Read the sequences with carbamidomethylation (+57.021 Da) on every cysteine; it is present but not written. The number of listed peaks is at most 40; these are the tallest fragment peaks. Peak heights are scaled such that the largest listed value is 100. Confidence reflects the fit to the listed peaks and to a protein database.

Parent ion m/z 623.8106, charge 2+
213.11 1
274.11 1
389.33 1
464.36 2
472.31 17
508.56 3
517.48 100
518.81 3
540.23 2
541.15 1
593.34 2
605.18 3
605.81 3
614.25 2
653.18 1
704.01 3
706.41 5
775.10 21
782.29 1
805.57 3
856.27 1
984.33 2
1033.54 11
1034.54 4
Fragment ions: y4 472.31; y6 706.41; b7 704.01; b8 775.10
Proposed sequence: (ac)-AAADVAYAPPMK
Est. probability: 90%
Competing matches: nothing close
Modified residues: acetylation on the N-terminus; Calculated monoisotopic mass: 1245.6064 Da; Error: +0.2 ppm; Bond coverage: 3 of 11; Protein: Small ribosomal subunit protein uS10 (RPS20, P35686); Location: 2-13; Precursor neutral mass: 1245.607 Da; Stretches of unproven order: A1-A6, P9-K12

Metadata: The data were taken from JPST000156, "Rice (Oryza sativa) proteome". Sample origin: Oryza sativa. Conditions of this sample: material: undifferentiated cultured cells; extract: tryptic digest. Proteins were subjected to digestion with trypsin. Data acquired on LTQ Orbitrap. Fragment masses are of low resolution, good to about 0.5 m/z.